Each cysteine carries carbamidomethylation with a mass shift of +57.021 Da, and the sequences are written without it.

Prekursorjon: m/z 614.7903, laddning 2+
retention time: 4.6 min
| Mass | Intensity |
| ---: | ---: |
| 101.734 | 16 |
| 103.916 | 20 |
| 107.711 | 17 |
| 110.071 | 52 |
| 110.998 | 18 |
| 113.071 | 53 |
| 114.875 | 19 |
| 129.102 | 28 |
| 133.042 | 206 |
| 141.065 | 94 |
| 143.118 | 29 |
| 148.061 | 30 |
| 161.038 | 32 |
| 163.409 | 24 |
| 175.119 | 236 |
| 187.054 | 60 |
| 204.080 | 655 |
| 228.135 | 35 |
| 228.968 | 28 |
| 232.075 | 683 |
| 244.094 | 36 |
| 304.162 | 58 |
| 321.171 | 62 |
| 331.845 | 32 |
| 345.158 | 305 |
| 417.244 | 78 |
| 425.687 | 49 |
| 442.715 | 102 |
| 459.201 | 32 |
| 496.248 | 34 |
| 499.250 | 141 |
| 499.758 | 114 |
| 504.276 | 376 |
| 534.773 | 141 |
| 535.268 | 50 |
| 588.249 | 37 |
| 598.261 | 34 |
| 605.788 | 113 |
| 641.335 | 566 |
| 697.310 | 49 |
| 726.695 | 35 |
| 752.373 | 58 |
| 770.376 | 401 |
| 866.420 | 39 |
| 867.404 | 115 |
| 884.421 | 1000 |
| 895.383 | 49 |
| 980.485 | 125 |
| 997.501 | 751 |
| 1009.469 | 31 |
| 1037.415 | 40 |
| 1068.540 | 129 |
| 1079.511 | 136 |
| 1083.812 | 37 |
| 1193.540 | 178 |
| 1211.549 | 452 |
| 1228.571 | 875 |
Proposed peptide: CALNEHSLER (99%)
Modifications: only the fixed ones
Elemental formula: C49H81N17O18S
Monoisotopic mass: 1227.5666 Da
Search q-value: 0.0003
Measured neutral mass: 1227.566 Da
Stretches of unproven order: none
Ion assignments: {"imm. H": 110.07, "a1+": 133.04, "y1+": 175.12, "a2+": 204.08, "LN internal": 228.14, "b2+": 232.08, "NE internal": 244.09, "y2+": 304.16, "y5++": 321.17, "b3+": 345.16, "y3+": 417.24, "y7++": 442.72, "b4+": 459.20, "y8++": 499.25, "y4+": 504.28, "y9++": 534.77, "b5+": 588.25, "precursor-H2O++": 605.79, "y5+": 641.34, "y6-H2O+": 752.37, "y6+": 770.38, "y7+": 884.42, "y8-NH3+": 980.49, "y8+": 997.50, "y9+": 1068.54, "precursor+": 1228.57}

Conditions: Protein digestion was performed with trypsin. Data were collected on Orbitrap Fusion Lumos.